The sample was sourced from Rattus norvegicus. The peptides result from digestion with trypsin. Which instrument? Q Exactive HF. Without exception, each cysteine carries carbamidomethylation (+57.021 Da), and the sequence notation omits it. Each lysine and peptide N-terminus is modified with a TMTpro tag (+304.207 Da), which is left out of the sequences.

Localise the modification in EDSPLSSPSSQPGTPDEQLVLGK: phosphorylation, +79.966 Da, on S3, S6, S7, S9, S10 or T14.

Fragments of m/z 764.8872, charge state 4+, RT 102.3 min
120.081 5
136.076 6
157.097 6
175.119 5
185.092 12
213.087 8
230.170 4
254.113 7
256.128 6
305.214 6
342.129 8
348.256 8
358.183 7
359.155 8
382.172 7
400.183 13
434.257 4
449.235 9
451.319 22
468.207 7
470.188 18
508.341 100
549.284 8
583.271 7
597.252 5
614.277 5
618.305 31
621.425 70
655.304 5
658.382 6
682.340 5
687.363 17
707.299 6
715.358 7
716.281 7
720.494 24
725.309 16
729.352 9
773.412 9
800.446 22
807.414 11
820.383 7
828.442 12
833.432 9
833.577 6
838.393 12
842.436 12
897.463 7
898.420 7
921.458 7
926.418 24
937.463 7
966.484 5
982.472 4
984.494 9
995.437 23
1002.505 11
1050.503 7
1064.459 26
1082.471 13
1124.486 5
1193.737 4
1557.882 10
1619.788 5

The modification is on S3: EDS(+79.97)PLSSPSSQPGTPDEQLVLGK. b3 at 716.281 and b5 at 926.418 will fit S3 but will not fit S6. What is seen for b3 at 716.281 and b5 at 926.418 fits S3 and does not fit S7. Fits S3, not S9: b3 at 716.281 and b5 at 926.418.

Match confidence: 99%
Fragment assignments: 157.097 int. SP-CO, 185.092 int. SP, 213.087 int. PD, 256.128 int. PGT, 305.214 cleaved tag, 342.129 int. PDE, 359.155 int. SSPS, 400.183 int. PSSQ, 434.257 b1, 451.319 y1, 468.207 int. PGTPD, 470.188 int. PDEQ, 508.341 y2, 549.284 b2, 583.271 int. PDEQL, 597.252 int. PGTPDE, 618.305 b3-H3PO4, 621.425 y3, 682.340 int. PDEQLV, 715.358 b4-H3PO4, 716.281 b3, 720.494 y4, 828.442 b5-H3PO4, 833.577 y5, 898.420 a5, 926.418 b5, 995.437 b6-H2O, 1002.505 b7-H3PO4, 1082.471 b7-H2O, 1557.882 y12